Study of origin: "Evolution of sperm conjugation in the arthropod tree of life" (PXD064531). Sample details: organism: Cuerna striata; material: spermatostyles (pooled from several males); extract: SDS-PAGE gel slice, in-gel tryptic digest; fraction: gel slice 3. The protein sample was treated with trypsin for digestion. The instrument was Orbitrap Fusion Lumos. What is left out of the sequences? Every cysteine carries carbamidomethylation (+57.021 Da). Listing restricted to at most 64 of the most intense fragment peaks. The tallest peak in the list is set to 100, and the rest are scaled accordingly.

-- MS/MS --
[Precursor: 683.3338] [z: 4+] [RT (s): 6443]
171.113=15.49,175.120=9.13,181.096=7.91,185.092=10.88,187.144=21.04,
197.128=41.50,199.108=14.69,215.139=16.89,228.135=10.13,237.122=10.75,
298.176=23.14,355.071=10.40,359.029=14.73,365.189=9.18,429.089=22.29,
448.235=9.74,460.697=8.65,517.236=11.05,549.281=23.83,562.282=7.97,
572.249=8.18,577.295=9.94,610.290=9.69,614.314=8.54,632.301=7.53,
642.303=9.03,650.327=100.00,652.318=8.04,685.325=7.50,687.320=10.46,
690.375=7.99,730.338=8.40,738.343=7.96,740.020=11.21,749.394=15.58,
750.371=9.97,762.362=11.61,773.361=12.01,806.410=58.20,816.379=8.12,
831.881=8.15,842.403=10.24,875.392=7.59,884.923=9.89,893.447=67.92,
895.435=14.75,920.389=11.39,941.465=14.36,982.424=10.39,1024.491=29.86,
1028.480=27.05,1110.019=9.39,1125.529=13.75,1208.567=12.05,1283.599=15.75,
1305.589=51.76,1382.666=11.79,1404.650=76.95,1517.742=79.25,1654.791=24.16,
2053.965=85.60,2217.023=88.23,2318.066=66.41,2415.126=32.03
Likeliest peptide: not identified
Precursor neutral mass: 2729.306 Da